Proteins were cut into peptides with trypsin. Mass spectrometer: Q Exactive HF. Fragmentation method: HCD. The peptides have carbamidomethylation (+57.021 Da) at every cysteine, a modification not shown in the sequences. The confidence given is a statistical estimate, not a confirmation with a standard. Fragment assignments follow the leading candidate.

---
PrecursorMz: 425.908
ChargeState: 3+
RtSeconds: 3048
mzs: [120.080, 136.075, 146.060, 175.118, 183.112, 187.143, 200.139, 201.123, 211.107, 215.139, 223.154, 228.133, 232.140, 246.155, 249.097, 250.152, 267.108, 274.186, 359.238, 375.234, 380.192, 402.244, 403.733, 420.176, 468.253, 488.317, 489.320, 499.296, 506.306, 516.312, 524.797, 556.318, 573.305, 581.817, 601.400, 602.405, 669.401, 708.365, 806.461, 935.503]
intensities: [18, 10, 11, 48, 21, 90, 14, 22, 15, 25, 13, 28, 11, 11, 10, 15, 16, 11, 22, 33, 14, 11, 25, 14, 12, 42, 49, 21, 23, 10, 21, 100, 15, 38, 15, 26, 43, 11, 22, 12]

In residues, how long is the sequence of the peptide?
Number of residues: 12.

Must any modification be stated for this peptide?
No, none.

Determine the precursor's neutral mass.
Computed: 1274.702 Da. Method: (m/z − 1.00728) × 3.

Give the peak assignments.
175.12,y1
200.14,a2
211.11,b2-NH3
228.13,b2
232.14,y2
249.10,internal-EH-H2O
250.15,y5^2
267.11,internal-EH
380.19,internal-IEH
402.24,y4
403.73,y8^2
468.25,y9^2
499.30,y5
524.80,y10^2
556.32,y6
573.31,y11-NH3^2
581.82,y11^2
669.40,y7
806.46,y8
935.50,y9

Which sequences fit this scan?
LNIEHIGPGLGR (confidence 99%)

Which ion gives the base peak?
The signal at m/z 556.318 is annotated y6: the last 6 residues (GPGLGR), charge 1+.

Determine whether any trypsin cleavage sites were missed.
Zero missed sites.

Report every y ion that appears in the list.
y1, y2, y4, y5, y6, y7, y8, y9, y10 and y11.